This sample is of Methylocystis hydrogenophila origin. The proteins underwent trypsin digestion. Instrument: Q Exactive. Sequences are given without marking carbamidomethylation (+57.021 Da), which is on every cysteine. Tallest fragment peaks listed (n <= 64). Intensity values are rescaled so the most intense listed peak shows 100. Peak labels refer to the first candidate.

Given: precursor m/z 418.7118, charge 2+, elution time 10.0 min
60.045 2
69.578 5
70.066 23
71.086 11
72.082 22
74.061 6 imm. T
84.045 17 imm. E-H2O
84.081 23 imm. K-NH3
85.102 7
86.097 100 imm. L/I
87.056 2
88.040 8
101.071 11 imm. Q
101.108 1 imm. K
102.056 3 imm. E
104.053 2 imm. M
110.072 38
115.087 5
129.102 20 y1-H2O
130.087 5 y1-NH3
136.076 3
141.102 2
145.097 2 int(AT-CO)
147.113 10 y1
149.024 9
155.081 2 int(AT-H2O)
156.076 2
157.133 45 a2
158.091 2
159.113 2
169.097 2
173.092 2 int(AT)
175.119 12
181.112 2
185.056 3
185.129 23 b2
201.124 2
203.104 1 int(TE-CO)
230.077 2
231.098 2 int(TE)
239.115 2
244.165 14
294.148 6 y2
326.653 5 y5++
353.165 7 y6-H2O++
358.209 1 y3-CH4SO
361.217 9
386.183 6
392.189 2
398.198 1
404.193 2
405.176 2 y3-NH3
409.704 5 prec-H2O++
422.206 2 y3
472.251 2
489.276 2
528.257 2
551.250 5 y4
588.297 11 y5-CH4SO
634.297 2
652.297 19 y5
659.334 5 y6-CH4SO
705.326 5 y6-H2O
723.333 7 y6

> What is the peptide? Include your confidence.
#1 LATEQM(ox)K | 99%